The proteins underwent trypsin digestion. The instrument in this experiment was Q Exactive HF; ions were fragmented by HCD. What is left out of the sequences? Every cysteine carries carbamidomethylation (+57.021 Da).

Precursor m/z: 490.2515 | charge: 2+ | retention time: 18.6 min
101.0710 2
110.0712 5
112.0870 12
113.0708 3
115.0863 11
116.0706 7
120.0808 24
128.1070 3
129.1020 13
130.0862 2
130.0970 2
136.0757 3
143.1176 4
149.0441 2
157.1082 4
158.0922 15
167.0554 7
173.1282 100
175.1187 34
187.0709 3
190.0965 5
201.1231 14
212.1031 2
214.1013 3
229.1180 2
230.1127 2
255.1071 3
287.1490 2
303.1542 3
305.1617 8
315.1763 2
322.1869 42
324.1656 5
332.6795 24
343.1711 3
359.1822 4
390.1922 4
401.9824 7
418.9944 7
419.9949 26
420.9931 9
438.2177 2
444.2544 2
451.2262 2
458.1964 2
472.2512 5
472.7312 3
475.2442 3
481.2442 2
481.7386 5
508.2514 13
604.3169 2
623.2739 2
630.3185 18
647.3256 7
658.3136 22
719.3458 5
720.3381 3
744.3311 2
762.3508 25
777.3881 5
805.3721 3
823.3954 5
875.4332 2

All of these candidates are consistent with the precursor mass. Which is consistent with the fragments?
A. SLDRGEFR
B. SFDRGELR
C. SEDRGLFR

Option A: SLDRGEFR.

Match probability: 0.99
What each peak is: 173.1282 (a2) | 322.1869 (y2) | 175.1187 (y1) | 762.3508 (y6-NH3) | 332.6795 (y5^2) | 120.0808 (imm. F) | 658.3136 (b6) | 630.3185 (a6) | 158.0922 (y1-NH3) | 201.1231 (b2) | 508.2514 (y4) | 112.0870 (imm. R-NH3) | 305.1617 (y2-NH3) | 647.3256 (y5-NH3) | 472.2512 (b4) | 324.1656 (y5-NH3^2) | 481.7386 (precursor-NH3^2) | 390.1922 (y6^2) | 157.1082 (y1-H2O) | 343.1711 (int(RGE)) | 187.0709 (int(GE)) | 875.4332 (y7-NH3) | 481.2442 (precursor-H2O^2) | 438.2177 (y7-NH3^2) | 451.2262 (y3) | 458.1964 (int(DRGE)) | 229.1180 (int(LD)) | 444.2544 (a4)